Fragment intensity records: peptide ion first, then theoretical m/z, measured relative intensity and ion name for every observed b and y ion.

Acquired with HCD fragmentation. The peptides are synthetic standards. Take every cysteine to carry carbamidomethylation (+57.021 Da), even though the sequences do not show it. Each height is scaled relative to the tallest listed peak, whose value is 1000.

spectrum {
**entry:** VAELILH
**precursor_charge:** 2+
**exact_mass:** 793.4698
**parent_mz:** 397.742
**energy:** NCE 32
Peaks
156.077:1000 y(1)
171.113:240 b(2)
269.161:490 y(2)
300.155:30 b(3)
382.245:100 y(3)
495.329:80 y(4)
624.372:80 y(5)
695.409:90 y(6)
}

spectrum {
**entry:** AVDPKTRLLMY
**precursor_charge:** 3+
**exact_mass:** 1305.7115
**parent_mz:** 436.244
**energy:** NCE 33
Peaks
171.113:660 b(2)
182.081:1000 y(1)
286.140:400 b(3)
313.122:180 y(2)
384.722:320 b(7)++
441.264:230 b(8)++
462.770:60 y(7)++
497.806:230 b(9)++
511.287:890 b(5)
563.326:50 b(10)++
695.391:70 y(5)
796.439:740 y(6)
881.520:80 b(8)
924.534:370 y(7)
994.604:70 b(9)
1021.586:90 y(8)
}

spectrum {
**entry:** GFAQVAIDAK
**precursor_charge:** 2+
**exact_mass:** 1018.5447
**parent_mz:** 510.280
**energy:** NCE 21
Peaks
147.113:60 y(1)
205.097:770 b(2)
218.150:200 y(2)
276.134:430 b(3)
333.177:330 y(3)
372.716:190 y(7)++
404.193:240 b(4)
408.235:660 y(8)++
446.261:270 y(4)
481.769:90 y(9)++
503.261:320 b(5)
517.298:980 y(5)
574.298:140 b(6)
616.366:990 y(6)
687.382:140 b(7)
744.425:620 y(7)
802.409:50 b(8)
815.462:1000 y(8)
873.446:30 b(9)
}

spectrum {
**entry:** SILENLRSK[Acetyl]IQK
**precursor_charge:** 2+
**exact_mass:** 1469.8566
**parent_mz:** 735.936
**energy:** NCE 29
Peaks
147.113:840 y(1)
201.123:820 b(2)
275.171:440 y(2)
314.207:110 b(3)
388.255:100 y(3)
514.814:120 y(8)++
542.311:100 b(9)++
579.336:150 y(9)++
635.878:1000 y(10)++
801.494:150 y(6)
826.478:130 b(7)
1028.621:290 y(8)
1083.616:670 b(9)
1157.664:430 y(9)
1196.700:980 b(10)
1270.748:380 y(10)
1324.758:540 b(11)
}

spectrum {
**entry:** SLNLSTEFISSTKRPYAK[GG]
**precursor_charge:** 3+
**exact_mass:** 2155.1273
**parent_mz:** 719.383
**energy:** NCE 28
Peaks
201.123:230 b(2)
261.156:50 y(1)
315.166:240 b(3)
332.193:20 y(2)
428.250:40 b(4)
576.312:40 y(9)++
592.309:80 y(4)
632.854:30 y(10)++
706.388:60 y(11)++
748.410:50 y(5)
770.910:100 y(12)++
821.433:280 y(13)++
864.949:940 y(14)++
892.441:10 b(8)
912.978:20 b(16)++
921.491:390 y(15)++
977.553:50 y(7)
978.513:1000 y(16)++
1064.585:50 y(8)
1151.617:150 y(9)
1179.589:20 b(11)
1264.701:50 y(10)
1411.769:30 y(11)
}

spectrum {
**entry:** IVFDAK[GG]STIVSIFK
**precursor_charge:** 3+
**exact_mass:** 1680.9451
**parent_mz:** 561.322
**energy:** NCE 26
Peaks
147.113:40 y(1)
213.160:310 b(2)
294.181:50 y(2)
353.729:20 y(6)++
360.228:10 b(3)
394.719:20 b(6)++
407.265:20 y(3)
447.768:10 y(8)++
475.255:20 b(4)
488.759:30 b(8)++
494.297:140 y(4)
545.301:10 b(9)++
546.292:30 b(5)
568.837:50 y(9)++
593.366:190 y(5)
604.356:150 y(10)++
661.869:70 y(11)++
706.450:110 y(6)
735.404:1000 y(12)++
784.938:200 y(13)++
788.430:20 b(6)
807.497:90 y(7)
875.462:20 b(7)
894.529:210 y(8)
976.510:40 b(8)
1089.594:20 b(9)
1136.667:20 y(9)
}

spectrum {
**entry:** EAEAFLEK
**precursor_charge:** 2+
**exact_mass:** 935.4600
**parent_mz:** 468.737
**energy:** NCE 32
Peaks
147.113:690 y(1)
201.087:520 b(2)
268.658:90 y(4)++
276.155:950 y(2)
304.176:10 y(5)++
389.239:1000 y(3)
404.216:20 y(7)++
536.308:970 y(4)
607.345:910 y(5)
736.388:550 y(6)
807.425:100 y(7)
}

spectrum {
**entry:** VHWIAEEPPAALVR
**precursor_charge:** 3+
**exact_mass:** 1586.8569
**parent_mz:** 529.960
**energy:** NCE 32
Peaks
175.119:70 y(1)
237.135:180 b(2)
274.187:30 y(2)
313.703:310 y(6)++
362.229:830 y(7)++
387.271:40 y(3)
423.214:340 b(3)
458.309:130 y(4)
529.346:290 y(5)
536.298:150 b(4)
607.335:150 b(5)
626.398:1000 y(6)
723.451:350 y(7)
736.378:190 b(6)
865.420:270 b(7)
}

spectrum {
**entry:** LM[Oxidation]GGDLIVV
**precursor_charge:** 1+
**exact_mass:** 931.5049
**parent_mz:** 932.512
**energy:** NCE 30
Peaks
217.155:30 y(2)
261.127:210 b(2)
318.148:70 b(3)
375.170:100 b(4)
490.197:880 b(5)
603.281:1000 b(6)
716.365:390 b(7)
815.433:130 b(8)
}